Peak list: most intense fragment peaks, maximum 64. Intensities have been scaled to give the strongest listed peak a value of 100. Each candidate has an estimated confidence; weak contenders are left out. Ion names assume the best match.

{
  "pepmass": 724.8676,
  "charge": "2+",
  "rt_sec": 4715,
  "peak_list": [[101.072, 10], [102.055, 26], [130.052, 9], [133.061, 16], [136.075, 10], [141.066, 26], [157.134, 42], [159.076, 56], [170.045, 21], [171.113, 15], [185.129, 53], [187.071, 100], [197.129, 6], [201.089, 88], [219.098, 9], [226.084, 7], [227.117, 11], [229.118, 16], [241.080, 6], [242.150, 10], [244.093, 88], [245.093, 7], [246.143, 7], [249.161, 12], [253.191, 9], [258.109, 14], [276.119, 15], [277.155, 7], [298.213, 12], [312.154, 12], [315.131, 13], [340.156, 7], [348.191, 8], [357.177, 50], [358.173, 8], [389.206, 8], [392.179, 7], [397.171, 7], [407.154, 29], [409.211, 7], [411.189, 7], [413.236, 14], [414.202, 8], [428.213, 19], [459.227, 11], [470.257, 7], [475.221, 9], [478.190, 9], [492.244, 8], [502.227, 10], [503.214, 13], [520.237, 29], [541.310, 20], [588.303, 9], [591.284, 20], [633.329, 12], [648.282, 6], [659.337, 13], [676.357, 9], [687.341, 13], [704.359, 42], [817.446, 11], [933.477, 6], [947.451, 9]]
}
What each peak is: {"y2 +EA": 219.10, "y3 +G": 276.12, "y4 +L": 389.21, "b2 +AL": 185.13, "b3 +I": 298.21, "b4 +D": 413.24, "b6 +QY": 704.36, "b7 +I": 817.45, "y2-H2O": 201.09, "y3-H2O": 258.11, "b6-NH3": 687.34, "a2": 157.13, "IDQ internal": 357.18, "YID internal": 392.18, "DQY internal": 407.15, "QLGE internal": 428.21, "IDQY internal": 520.24, "imm. Q": 101.07, "imm. E": 102.06, "imm. Y": 136.08}
Proposed peptide: ALIDQYIDQLGEA (0.99)
Modified residues: none
Chemical formula: C64H101N15O23
Explained intensity: 42%
Bonds covered: 8 of 12
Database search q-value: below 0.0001
Protein: ATP synthase subunit b (atpF, P0A2Z2)
Location: 152-164
Order not shown by the fragments: A1-L2, Q5-Y6, D8-Q9, E12-A13

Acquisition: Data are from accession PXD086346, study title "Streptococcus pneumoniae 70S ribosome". Biological source: Streptococcus pneumoniae TIGR4. Sample details: strain: TIGR4; material: purified 70S ribosome; extract: in-gel trypsin digest, three gel slices. The proteins were cleaved with trypsin. The data come from Q Exactive HF.